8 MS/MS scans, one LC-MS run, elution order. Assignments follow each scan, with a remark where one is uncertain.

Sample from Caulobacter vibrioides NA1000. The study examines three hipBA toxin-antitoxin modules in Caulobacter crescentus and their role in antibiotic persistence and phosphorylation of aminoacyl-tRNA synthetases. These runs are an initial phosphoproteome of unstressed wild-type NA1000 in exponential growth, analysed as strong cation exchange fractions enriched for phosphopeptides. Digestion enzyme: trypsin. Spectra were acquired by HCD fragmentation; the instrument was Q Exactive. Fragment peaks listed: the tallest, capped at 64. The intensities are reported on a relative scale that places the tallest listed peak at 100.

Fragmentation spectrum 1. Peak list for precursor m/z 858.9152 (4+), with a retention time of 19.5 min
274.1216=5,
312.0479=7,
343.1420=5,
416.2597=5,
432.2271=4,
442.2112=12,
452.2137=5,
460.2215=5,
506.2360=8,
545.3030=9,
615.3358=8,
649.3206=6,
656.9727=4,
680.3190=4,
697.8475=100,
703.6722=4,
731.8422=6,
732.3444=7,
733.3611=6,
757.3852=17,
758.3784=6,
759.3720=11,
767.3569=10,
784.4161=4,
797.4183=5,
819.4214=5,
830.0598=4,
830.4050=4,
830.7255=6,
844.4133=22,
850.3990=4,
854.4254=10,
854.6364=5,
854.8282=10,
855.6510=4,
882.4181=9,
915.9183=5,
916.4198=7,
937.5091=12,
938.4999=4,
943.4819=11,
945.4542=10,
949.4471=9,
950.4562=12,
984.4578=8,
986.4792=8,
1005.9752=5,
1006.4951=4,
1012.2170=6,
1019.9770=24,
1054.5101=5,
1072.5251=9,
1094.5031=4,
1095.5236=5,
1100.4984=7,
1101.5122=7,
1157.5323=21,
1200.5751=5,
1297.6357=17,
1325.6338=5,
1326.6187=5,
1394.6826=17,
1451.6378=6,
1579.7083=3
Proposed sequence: AMASVKPMEPDPAHAPEAHAPPQEVSPDEALGR (prob. 99%)
Calculated monoisotopic mass: 3431.6238 Da
Peaks accounted for: 274.1216 b_3, 343.1420 b_4-H2O, 416.2597 y_4, 432.2271 a_5, 442.2112 b_5-H2O, 452.2137 internal-PPQE, 460.2215 b_5, 506.2360 internal-PEAHA, 545.3030 y_5, 649.3206 y_12^2, 680.3190 b_20^3, 697.8475 y_13^2, 731.8422 b_14^2, 732.3444 b_14^2 iso1, 733.3611 y_14^2, 757.3852 y_7, 759.3720 y_22^3, 767.3569 b_15^2, 830.0598 y_24^3, 830.7255 b_24^3, 844.4133 y_8, 915.9183 b_18^2, 916.4198 b_18^2 iso1, 943.4819 y_9, 945.4542 b_9, 950.4562 y_18^2, 984.4578 b_19^2, 1019.9770 b_20^2, 1054.5101 y_20^2, 1072.5251 y_10, 1157.5323 b_11, 1200.5751 y_11, 1297.6357 y_12, 1325.6338 b_13, 1394.6826 y_13

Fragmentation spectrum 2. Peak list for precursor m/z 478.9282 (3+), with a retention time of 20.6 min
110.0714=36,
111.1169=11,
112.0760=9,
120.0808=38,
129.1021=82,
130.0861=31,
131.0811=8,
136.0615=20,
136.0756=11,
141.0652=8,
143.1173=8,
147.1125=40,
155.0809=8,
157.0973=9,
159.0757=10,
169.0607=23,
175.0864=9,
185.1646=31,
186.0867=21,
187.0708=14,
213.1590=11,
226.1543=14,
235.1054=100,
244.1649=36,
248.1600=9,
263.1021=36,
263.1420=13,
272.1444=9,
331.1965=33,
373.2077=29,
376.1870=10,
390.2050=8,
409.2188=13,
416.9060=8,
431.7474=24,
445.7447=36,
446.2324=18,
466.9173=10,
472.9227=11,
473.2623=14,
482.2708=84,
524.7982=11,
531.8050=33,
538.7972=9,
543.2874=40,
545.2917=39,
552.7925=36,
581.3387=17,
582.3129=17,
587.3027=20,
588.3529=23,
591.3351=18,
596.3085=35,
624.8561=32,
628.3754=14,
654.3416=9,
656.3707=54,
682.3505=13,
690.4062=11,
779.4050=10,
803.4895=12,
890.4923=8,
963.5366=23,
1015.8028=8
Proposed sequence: GVAVHVVTEAAPER (prob. 60%) or another sequence or form (prob. 40%)
Peaks accounted for: 110.0714 immonium H, 129.1021 a_2, 157.0973 b_2, 263.1420 y_5-H2O^2, 272.1444 y_5^2, 472.9227 parent-H2O^3, 473.2623 b_10-H2O^2, 482.2708 b_10^2, 543.2874 y_5, 963.5366 b_10

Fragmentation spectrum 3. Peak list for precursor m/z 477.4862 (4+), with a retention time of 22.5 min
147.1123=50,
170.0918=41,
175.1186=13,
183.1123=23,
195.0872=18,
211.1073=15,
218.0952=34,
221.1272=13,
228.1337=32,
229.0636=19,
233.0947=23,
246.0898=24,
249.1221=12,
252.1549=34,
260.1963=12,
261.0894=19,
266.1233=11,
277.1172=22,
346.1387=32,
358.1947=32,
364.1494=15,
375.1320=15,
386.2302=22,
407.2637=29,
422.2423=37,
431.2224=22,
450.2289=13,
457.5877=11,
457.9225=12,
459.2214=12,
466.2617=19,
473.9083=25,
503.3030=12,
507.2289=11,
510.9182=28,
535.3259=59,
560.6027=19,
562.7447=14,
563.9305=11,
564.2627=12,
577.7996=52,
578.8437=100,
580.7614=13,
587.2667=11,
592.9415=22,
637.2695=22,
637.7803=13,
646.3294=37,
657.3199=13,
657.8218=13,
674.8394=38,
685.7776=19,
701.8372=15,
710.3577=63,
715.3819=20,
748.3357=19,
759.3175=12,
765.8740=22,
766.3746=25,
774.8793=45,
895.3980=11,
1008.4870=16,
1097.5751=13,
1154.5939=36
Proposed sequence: INMEAGHGGASGRFDFLK (prob. 99%)
Calculated monoisotopic mass: 1905.9156 Da
Peaks accounted for: 147.1123 y_1, 211.1073 b_2-NH3, 228.1337 b_2, 260.1963 y_2, 266.1233 internal-AGH, 375.1320 internal-NME, 407.2637 y_3, 431.2224 y_12^3, 450.2289 y_13^3, 473.9083 y_14^3, 560.6027 y_16^3, 577.7996 y_11^2, 646.3294 y_12^2, 674.8394 y_13^2, 710.3577 y_14^2, 765.8740 y_15-H2O^2, 766.3746 y_15-H2O^2 iso1, 774.8793 y_15^2, 1097.5751 y_10, 1154.5939 y_11

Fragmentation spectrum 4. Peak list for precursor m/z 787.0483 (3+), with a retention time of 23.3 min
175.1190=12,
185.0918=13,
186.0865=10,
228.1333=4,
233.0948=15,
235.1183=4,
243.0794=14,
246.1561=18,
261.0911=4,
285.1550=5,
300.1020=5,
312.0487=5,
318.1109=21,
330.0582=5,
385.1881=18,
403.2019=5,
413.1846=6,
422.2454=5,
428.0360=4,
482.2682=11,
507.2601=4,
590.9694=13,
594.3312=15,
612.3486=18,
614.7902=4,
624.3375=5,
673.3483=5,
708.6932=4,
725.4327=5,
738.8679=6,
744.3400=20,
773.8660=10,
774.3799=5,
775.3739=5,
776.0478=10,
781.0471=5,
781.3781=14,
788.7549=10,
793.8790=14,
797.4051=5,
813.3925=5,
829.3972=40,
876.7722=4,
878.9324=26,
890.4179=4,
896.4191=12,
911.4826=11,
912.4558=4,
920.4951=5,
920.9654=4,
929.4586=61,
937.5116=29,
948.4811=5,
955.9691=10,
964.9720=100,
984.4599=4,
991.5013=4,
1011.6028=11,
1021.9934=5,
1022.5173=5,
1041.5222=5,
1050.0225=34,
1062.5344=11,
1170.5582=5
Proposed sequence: EMGIATVAVHSEADRNSMWVR (prob. 99%)
Calculated monoisotopic mass: 2358.1209 Da
Peaks accounted for: 175.1190 y_1, 233.0948 a_2, 243.0794 b_2-H2O, 261.0911 b_2, 300.1020 b_3-H2O, 318.1109 b_3, 413.1846 b_4-H2O, 744.3400 y_12^2, 774.3799 y_6-H2O, 775.3739 b_15-H2O^2, 781.0471 parent-H2O^3, 781.3781 parent-NH3^3, 793.8790 y_13^2, 829.3972 y_14^2, 878.9324 y_15^2, 929.4586 y_16^2, 948.4811 y_7, 955.9691 y_17-H2O^2, 964.9720 y_17^2, 991.5013 b_10-H2O, 1041.5222 y_19-NH3^2, 1050.0225 y_19^2

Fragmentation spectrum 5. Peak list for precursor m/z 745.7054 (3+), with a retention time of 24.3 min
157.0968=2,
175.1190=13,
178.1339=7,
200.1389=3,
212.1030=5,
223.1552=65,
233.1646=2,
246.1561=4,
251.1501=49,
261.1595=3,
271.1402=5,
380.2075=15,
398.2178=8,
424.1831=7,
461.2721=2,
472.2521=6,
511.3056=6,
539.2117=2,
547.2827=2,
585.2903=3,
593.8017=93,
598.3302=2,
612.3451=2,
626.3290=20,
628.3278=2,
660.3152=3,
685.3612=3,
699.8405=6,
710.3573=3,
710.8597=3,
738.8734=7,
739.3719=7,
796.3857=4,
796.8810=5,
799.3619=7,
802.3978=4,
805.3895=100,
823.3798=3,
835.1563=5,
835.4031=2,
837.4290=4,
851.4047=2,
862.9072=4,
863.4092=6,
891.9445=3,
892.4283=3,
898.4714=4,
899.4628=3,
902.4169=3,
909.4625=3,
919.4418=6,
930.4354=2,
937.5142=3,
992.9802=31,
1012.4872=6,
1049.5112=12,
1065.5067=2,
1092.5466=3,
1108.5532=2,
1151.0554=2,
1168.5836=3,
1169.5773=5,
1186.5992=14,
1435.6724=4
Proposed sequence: HIFLDPNPDPAVSWAERDR (prob. 90%)
Calculated monoisotopic mass: 2234.0869 Da
Peaks accounted for: 175.1190 y_1, 212.1030 internal-PN, 223.1552 a_2, 233.1646 internal-IF-CO, 251.1501 b_2, 261.1595 internal-IF, 380.2075 b_3-H2O, 398.2178 b_3, 424.1831 internal-DPNP, 511.3056 b_4, 585.2903 y_10-NH3^2, 593.8017 y_10^2, 626.3290 b_5, 699.8405 y_12^2, 796.3857 y_14-H2O^2, 796.8810 y_14-NH3^2, 805.3895 y_14^2, 837.4290 b_7, 862.9072 y_15^2, 863.4092 y_15^2 iso1, 902.4169 y_7-NH3, 919.4418 y_7, 992.9802 y_17^2, 1049.5112 b_9, 1168.5836 y_10-H2O, 1169.5773 y_10-NH3, 1186.5992 y_10

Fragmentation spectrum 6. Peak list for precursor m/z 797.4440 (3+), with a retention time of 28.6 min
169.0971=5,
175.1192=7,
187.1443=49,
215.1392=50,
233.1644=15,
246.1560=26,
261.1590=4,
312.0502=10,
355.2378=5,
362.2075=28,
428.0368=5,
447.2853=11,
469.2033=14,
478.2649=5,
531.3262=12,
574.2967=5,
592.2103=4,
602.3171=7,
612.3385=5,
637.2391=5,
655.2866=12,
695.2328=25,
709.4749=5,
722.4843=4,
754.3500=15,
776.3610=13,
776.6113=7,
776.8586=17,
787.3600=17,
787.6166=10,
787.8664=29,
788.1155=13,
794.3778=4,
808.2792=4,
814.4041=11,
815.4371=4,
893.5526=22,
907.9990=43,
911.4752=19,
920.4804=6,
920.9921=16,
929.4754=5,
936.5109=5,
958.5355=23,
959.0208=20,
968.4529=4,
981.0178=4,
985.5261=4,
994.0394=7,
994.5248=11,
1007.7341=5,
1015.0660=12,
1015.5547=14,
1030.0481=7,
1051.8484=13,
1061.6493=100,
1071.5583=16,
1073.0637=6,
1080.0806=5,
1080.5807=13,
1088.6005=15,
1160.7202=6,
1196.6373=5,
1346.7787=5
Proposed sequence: TLFLTPANGEWVPAPSPVLRPK (prob. 90%)
Calculated monoisotopic mass: 2389.3158 Da
Peaks accounted for: 169.0971 internal-PA, 187.1443 a_2, 215.1392 b_2, 233.1644 internal-LF-CO, 261.1590 internal-LF, 355.2378 y_6^2, 362.2075 b_3, 447.2853 y_8^2, 469.2033 internal-PANGE, 531.3262 y_10^2, 655.2866 internal-PANGEW, 709.4749 y_6, 815.4371 y_15-NH3^2, 893.5526 y_8, 907.9990 y_17^2, 958.5355 y_18^2, 1015.0660 y_19^2, 1061.6493 y_10, 1080.0806 y_20-NH3^2, 1080.5807 y_20-NH3^2 iso1, 1088.6005 y_20^2, 1160.7202 y_11, 1346.7787 y_12

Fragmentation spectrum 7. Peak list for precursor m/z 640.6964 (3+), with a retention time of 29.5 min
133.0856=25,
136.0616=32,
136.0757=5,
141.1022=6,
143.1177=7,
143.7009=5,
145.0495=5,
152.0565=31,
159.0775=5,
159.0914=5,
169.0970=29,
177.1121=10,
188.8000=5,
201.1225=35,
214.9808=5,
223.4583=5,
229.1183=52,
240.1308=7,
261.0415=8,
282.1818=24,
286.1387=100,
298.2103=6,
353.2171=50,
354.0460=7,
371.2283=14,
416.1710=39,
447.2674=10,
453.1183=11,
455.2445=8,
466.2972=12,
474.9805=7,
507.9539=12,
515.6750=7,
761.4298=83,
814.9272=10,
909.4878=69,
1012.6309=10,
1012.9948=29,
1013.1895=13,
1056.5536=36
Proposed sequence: DLGIPAIAIFPHIDGSRK (prob. 90%)
Calculated monoisotopic mass: 1919.0629 Da
Peaks accounted for: 141.1022 internal-PA-CO, 169.0970 internal-PA, 201.1225 a_2, 229.1183 b_2, 282.1818 internal-IPA, 286.1387 b_3, 298.2103 internal-IAI, 353.2171 internal-PAIA, 447.2674 y_4, 455.2445 y_8^2, 761.4298 y_14^2, 909.4878 y_8, 1056.5536 y_9

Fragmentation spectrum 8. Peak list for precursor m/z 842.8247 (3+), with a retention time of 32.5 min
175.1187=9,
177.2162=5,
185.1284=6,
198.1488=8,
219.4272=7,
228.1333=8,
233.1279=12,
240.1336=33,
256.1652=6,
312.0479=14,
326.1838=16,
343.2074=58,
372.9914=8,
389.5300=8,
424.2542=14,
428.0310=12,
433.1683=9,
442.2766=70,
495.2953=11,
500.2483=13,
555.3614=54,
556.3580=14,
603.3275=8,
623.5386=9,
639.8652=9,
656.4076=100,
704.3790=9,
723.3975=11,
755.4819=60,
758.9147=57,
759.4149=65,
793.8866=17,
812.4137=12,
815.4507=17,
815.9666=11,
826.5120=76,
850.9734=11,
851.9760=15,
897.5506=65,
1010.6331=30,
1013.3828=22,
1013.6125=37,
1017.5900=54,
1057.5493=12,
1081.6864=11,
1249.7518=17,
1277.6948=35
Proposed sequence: LNAGLAVAHGLPYPAALAAVTLVPAR (prob. 99%)
Calculated monoisotopic mass: 2525.4482 Da
Peaks accounted for: 175.1187 y_1, 185.1284 internal-LA, 228.1333 b_2, 240.1336 internal-PAA, 256.1652 internal-AAL, 326.1838 y_3-NH3, 343.2074 y_3, 424.2542 internal-PAALA, 442.2766 y_4, 495.2953 internal-PAALAA, 500.2483 internal-PYPAA, 555.3614 y_5, 656.4076 y_6, 723.3975 b_15^2, 755.4819 y_7, 758.9147 b_16^2, 759.4149 b_16^2 iso1, 815.4507 b_17^2, 826.5120 y_8, 850.9734 b_18^2, 897.5506 y_9, 1010.6331 y_10, 1017.5900 b_11, 1249.7518 y_13, 1277.6948 b_13